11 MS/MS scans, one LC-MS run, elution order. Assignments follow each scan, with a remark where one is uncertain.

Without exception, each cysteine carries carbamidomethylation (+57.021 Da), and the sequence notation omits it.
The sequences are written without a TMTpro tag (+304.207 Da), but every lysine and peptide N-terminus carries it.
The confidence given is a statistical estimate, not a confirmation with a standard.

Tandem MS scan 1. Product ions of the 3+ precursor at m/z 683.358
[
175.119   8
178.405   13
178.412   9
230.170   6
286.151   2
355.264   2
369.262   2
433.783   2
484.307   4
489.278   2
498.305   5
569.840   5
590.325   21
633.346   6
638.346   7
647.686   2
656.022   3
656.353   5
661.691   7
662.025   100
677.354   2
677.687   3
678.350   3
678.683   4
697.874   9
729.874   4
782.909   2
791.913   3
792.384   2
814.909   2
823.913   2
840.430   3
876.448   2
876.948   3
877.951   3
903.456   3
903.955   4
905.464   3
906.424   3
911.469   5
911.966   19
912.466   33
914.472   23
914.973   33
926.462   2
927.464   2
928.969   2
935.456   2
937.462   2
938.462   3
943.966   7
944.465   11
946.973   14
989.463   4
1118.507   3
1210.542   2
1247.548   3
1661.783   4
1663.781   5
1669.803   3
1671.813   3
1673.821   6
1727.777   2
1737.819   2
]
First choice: KEEM(ox)NSDTSVQR [strong]
Ion assignments: y1 (175.119); y4 (489.278); y5 (590.325); y7 (792.384); y8 (906.424); b1++ (369.262); b2++ (433.783); b3++ (498.305); b7++ (729.874); b9++ (823.913); y2-NH3 (286.151); y9-CH4SO (989.463); y10-CH4SO (1118.507); y11-CH4SO (1247.548); b9-H2O++ (814.909); b11-NH3++ (928.969); parent-CH4SO+++ (662.025); parent-H2O+++ (677.354); parent-NH3+++ (677.687)

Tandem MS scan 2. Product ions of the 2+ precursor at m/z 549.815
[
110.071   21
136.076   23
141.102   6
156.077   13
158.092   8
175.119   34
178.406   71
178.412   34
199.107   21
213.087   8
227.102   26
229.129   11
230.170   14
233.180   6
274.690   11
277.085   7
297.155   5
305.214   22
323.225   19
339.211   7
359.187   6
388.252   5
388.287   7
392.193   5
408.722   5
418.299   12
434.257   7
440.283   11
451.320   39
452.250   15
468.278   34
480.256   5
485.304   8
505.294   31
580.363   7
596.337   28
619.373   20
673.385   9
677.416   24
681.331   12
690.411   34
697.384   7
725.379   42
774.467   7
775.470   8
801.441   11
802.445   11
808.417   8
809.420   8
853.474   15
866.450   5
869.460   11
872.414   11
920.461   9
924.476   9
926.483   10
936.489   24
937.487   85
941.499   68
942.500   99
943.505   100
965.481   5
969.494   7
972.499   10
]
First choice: LSNAYAR [strong]
Ion assignments: y1 (175.119); y4 (480.256); y6 (681.331); b1 (418.299); b3 (619.373); b4 (690.411); b5 (853.474); y1-NH3 (158.092); y2-NH3 (229.129); y3-NH3 (392.193); b4-NH3 (673.385); imm. Y (136.076); cleaved tag (305.214)

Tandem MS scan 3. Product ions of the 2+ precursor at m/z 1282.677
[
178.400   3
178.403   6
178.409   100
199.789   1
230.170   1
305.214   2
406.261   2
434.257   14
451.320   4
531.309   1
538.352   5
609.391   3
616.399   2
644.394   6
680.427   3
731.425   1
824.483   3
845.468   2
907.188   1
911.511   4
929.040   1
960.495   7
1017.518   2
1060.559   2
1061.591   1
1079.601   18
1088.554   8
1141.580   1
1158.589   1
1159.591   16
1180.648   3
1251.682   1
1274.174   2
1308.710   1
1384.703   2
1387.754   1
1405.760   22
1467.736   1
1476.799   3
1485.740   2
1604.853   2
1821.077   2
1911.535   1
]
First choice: EPLSNDGAAPGATPASGSAASK [very strong]
Ion assignments: y1 (451.320); y2 (538.352); y3 (609.391); y4 (680.427); y6 (824.483); y7 (911.511); y9 (1079.601); y10 (1180.648); y11 (1251.682); y12 (1308.710); y13 (1405.760); y14 (1476.799); y16 (1604.853); b1 (434.257); b2 (531.309); b3 (644.394); b4 (731.425); b5 (845.468); b6 (960.495); b7 (1017.518); b8 (1088.554); b9 (1159.591); b12 (1384.703); b13 (1485.740); y9-H2O (1061.591); y13-H2O (1387.754); b9-H2O (1141.580); b13-H2O (1467.736); a1 (406.261); a3 (616.399); a8 (1060.559); parent-NH3++ (1274.174); cleaved tag (305.214)

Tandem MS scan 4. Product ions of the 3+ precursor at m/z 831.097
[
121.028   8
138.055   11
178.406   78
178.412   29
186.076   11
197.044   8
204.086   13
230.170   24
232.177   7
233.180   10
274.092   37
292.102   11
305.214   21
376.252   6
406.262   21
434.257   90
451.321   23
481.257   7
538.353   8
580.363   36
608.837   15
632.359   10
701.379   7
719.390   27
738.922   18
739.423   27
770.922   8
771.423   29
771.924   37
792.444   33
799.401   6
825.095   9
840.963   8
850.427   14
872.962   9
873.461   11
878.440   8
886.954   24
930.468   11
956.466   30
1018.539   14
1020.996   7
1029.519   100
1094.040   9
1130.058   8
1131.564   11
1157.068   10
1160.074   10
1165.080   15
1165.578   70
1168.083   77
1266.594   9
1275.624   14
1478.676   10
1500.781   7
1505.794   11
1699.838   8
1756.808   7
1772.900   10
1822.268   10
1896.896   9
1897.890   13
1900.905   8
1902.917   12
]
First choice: EPTSPPFRPCPEPDEK [very strong]
Ion assignments: y1 (451.321); y2 (580.363); y4 (792.444); y6 (1018.539); y8 (1275.624); y12 (1772.900); y12++ (886.954); y13++ (930.468); y15++ (1029.519); b1 (434.257); b3 (632.359); b4 (719.390); b8++ (608.837); b12 (1699.838); b12++ (850.427); b14++ (956.466); b15++ (1020.996); y12-NH3++ (878.440); b4-H2O (701.379); a1 (406.262); parent-H2O+++ (825.095); cleaved tag (305.214)

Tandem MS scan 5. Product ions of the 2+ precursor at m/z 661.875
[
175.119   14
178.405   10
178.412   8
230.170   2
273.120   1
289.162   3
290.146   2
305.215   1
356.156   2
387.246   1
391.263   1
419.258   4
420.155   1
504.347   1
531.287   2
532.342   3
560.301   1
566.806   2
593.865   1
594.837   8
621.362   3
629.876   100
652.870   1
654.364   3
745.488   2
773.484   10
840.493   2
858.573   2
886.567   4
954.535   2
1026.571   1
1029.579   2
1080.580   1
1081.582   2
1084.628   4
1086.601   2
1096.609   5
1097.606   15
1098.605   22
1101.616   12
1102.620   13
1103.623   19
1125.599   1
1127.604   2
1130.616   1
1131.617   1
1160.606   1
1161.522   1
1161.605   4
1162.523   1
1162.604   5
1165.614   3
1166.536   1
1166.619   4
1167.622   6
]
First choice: NLQLLM(ox)DR [strong]
Ion assignments: y1 (175.119); y2 (290.146); b1 (419.258); b2 (532.342); b4 (773.484); b5 (886.567); y2-NH3 (273.120); y3-NH3 (420.155); y7-CH4SO (840.493); b7-CH4SO (1084.628); b7-H2O (1130.616); a1 (391.263); a2 (504.347); a4 (745.488); a5 (858.573); parent-CH4SO++ (629.876); parent-H2O++ (652.870); cleaved tag (305.215); b7-H2O isotope (1131.617)

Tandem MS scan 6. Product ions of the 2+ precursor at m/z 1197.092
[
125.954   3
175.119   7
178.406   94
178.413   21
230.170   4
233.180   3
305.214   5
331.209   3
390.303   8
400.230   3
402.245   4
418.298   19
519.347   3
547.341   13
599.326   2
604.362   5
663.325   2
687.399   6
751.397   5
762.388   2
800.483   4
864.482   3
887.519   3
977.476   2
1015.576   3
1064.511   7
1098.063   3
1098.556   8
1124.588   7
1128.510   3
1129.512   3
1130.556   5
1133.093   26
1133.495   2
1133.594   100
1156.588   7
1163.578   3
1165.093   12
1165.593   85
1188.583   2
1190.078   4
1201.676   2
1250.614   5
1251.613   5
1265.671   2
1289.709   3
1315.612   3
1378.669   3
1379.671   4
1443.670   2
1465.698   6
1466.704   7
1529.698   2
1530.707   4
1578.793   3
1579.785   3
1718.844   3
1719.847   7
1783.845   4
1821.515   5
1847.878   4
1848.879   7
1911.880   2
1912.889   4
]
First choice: LEGM(ox)LSQSVSSQYNM(ox)AGVR [strong]
Ion assignments: y1 (175.119); y3 (331.209); y4 (402.245); y6 (663.325); y10 (1128.510); y14 (1529.698); b1 (418.298); b2 (547.341); b3 (604.362); b4 (751.397); b5 (864.482); b9 (1265.671); y6-CH4SO (599.326); y7-CH4SO (762.388); y9-CH4SO (977.476); y10-CH4SO (1064.511); y11-CH4SO (1163.578); y12-CH4SO (1250.614); y13-CH4SO (1378.669); y14-CH4SO (1465.698); y15-CH4SO (1578.793); y18-CH4SO (1911.880); b4-CH4SO (687.399); b5-CH4SO (800.483); b6-CH4SO (887.519); b7-CH4SO (1015.576); b9-CH4SO (1201.676); a1 (390.303); a2 (519.347); parent-CH4SO++ (1165.093); parent-NH3++ (1188.583); cleaved tag (305.214); y10 isotope (1129.512); y12-CH4SO isotope (1251.613); y13-CH4SO isotope (1379.671); y14-CH4SO isotope (1466.704); y14 isotope (1530.707); y15-CH4SO isotope (1579.785); y18-CH4SO isotope (1912.889)

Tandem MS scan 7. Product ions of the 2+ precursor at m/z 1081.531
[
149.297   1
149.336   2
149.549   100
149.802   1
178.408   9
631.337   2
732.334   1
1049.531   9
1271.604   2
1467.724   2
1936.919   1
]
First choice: GPGDLM(ox)GPQGLSPEEMAR [weak]
Ion assignments: y6 (732.334); y12 (1271.604); b4 (631.337); y14-CH4SO (1467.724); parent-CH4SO++ (1049.531)

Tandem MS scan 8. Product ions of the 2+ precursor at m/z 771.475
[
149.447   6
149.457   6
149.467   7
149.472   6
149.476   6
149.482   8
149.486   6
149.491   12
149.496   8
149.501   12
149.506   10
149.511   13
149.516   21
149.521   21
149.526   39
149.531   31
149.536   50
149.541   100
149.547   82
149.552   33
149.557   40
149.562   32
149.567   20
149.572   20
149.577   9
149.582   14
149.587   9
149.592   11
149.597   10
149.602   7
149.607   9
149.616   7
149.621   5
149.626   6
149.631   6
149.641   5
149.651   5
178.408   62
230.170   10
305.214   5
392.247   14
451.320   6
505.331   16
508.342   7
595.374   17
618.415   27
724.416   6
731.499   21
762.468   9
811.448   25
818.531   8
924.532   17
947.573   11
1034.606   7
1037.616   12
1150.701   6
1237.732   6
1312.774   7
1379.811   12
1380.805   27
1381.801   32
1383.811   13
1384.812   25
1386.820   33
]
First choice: TVLISSEGK [moderate]; or TVLISESGK [very weak]
The peaks leave doubt about the order of one residue pair.
Ion assignments, taking the likeliest candidate: y1 (451.320); y2 (508.342); y4 (724.416); y5 (811.448); y6 (924.532); y7 (1037.616); b2 (505.331); b3 (618.415); b4 (731.499); b5 (818.531); b7 (1034.606); parent-H2O++ (762.468); cleaved tag (305.214)

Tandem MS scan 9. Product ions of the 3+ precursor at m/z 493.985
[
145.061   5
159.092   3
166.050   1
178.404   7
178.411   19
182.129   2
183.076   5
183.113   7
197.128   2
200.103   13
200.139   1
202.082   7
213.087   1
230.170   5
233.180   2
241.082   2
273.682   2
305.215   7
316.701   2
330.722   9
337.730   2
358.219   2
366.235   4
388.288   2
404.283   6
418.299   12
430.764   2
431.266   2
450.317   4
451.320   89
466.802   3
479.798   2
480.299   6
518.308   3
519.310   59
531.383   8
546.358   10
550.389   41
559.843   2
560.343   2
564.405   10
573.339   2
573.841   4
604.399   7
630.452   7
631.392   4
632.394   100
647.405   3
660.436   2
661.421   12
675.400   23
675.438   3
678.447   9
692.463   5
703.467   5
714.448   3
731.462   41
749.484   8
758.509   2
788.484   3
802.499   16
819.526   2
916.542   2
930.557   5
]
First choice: VDLVAQVK [very strong]
Ion assignments: y1 (451.320); y2 (550.389); y3 (678.447); y4 (749.484); b1 (404.283); b2 (519.310); b3 (632.394); b4 (731.462); b5 (802.499); b6 (930.557); y3-H2O (660.436); y3-NH3 (661.421); a3 (604.399); a4 (703.467); internal AQ (200.103); cleaved tag (305.215)

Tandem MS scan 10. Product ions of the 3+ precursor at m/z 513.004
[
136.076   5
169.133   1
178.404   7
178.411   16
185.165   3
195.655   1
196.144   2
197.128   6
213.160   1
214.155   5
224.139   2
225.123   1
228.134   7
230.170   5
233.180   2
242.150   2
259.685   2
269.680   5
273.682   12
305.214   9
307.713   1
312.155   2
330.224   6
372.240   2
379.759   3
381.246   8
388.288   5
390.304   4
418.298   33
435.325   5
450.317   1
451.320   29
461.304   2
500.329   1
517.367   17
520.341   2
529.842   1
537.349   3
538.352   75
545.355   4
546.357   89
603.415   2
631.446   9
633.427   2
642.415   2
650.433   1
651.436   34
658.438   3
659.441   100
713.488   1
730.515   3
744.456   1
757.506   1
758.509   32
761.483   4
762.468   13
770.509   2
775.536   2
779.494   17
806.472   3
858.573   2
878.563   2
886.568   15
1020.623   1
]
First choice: LQLVQLSK [very strong]
Ion assignments: y1 (451.320); y2 (538.352); y2++ (269.680); y3 (651.436); y4 (779.494); y5 (878.563); b1 (418.298); b2 (546.357); b3 (659.441); b4 (758.509); b5 (886.568); y2-H2O (520.341); y3-H2O (633.427); y4-H2O (761.483); y4-NH3 (762.468); y4-H2O++ (381.246); b3-NH3 (642.415); a1 (390.304); a3 (631.446); a4 (730.515); a5 (858.573); internal LV-CO (185.165); internal LV (213.160); internal QL-CO (214.155); internal VQ (228.134); internal QL (242.150); cleaved tag (305.214)

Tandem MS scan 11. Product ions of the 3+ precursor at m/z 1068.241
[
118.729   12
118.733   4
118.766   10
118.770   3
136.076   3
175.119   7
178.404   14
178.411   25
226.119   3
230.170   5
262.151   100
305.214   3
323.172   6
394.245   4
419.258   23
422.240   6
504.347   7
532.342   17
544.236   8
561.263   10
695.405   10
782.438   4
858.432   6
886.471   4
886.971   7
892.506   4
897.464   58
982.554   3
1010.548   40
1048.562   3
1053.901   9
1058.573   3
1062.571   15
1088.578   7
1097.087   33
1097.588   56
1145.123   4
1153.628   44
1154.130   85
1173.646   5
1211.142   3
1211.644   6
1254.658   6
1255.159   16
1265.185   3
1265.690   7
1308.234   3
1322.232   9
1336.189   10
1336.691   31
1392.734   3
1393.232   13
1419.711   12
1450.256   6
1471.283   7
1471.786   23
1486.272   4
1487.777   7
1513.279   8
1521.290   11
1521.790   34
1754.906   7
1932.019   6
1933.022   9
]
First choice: NIYSDIPPQVPVRPISYTPSIPSDSR [very strong]
Ion assignments: y1 (175.119); y2 (262.151); y5 (561.263); y8 (858.432); y13 (1419.711); y16++ (886.471); y19++ (1048.562); y20++ (1097.087); y21++ (1153.628); y22++ (1211.142); y23++ (1254.658); y24++ (1336.189); y25++ (1392.734); b1 (419.258); b2 (532.342); b3 (695.405); b4 (782.438); b5 (897.464); b6 (1010.548); b13++ (892.506); b20++ (1265.185); b24++ (1471.283); y5-NH3 (544.236); y16-NH3 (1754.906); y20-NH3++ (1088.578); y21-NH3++ (1145.123); a2 (504.347); a6 (982.554); parent-NH3+++ (1062.571); internal PQ (226.119); internal PPQ (323.172); internal PPQV (422.240); imm. Y (136.076); cleaved tag (305.214); y16++ isotope (886.971); y20++ isotope (1097.588); y21++ isotope (1154.130); y22++ isotope (1211.644); y23++ isotope (1255.159); b20++ isotope (1265.690); b24++ isotope (1471.786)

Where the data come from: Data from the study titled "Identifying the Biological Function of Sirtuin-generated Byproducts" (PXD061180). The sample derives from Homo sapiens. The sample was digested using trypsin. Fragmentation by HCD; spectra measured on Orbitrap Fusion Lumos.